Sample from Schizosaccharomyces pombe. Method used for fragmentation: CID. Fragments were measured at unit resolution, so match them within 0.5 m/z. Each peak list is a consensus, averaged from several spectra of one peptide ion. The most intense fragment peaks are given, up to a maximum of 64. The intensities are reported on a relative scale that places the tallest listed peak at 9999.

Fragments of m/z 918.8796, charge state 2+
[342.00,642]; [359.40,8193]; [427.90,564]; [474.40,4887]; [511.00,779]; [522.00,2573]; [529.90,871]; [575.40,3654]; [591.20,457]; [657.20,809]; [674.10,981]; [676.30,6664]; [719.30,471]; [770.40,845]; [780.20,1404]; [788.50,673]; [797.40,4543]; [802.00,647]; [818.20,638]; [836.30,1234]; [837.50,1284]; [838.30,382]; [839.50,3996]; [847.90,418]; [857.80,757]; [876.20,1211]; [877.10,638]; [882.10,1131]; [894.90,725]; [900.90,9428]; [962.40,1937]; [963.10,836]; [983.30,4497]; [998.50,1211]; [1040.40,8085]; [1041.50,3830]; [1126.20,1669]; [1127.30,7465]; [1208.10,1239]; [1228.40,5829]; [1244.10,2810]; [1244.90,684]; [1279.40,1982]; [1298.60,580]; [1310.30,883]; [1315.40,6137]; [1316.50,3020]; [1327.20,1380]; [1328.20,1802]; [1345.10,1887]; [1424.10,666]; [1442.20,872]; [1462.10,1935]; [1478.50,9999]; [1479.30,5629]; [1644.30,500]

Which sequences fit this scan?
NEDYSTSGGSYTTDPSR
Confidence in the match: very strong

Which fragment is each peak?
m/z 342.00: b3-NH3+
m/z 359.40: y3+
m/z 474.40: y4+
m/z 522.00: b4+
m/z 575.40: y5+
m/z 591.20: b5-H2O+
m/z 676.30: y6+
m/z 780.20: b7-NH3+
m/z 797.40: b7+ or y15++
m/z 836.30: b8-H2O+
m/z 839.50: y7+
m/z 983.30: y9+
m/z 998.50: b10+
m/z 1040.40: y10+
m/z 1041.50: y10+ M+1
m/z 1127.30: y11+
m/z 1228.40: y12+
m/z 1298.60: y13-NH3+
m/z 1315.40: y13+
m/z 1316.50: y13+ M+1
m/z 1478.50: y14+ or b14+

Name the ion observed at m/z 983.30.
Ion: y9+. m/z: 983.30. Corresponds to the last 9 residues (GSYTTDPSR), charge 1+.

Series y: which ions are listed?
y3, y4, y5, y6, y7, y9, y10, y11, y12 and y13.

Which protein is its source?
Uncharacterized protein C23H3.15c (SPAC23H3.15c, P78890), residues 130 to 146.

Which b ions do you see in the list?
b4 and b10.